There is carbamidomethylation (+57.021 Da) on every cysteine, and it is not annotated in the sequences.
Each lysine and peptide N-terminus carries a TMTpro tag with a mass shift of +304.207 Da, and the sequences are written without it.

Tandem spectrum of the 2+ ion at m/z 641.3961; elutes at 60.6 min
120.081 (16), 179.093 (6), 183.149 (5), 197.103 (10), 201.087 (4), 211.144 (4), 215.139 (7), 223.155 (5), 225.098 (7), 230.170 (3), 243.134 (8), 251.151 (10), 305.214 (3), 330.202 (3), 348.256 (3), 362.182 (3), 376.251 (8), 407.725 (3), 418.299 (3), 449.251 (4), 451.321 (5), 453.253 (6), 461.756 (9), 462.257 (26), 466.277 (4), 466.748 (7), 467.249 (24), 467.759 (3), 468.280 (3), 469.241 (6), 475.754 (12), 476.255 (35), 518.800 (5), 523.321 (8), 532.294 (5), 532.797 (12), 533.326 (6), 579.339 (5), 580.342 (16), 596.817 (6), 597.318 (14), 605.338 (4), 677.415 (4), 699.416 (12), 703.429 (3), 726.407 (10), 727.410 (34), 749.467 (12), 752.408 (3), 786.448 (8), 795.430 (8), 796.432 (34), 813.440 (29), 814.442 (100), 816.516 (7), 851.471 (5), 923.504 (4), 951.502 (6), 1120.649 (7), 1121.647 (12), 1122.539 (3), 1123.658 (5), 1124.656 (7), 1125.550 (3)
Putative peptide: IDIGLPPPR, high, 90%
Theoretical neutral mass: 1280.7777 Da; Bonds covered: 4 of 8; Protein match: Large ribosomal subunit protein mL38 (Mrpl38, Q8K2M0); Protein positions: 88-96; Species: Mus musculus; Precursor neutral mass: 1280.778 Da; Order not shown by the fragments: I3-G4, P6-R9
Peaks accounted for:
305.214 cleaved tag
418.299 b1
449.251 y4-17
466.277 y4
533.326 b2
703.429 b4
749.467 y7
816.516 b5

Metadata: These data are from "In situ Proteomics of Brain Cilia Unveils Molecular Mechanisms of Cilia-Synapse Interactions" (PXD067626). The sample derives from Mus musculus. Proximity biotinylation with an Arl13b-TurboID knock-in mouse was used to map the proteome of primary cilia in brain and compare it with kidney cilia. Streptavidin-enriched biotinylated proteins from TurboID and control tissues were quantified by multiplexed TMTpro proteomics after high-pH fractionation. Sample conditions: extract: streptavidin-enriched biotinylated proteins; fraction: fraction 7. Protease: trypsin. Fragmented by HCD.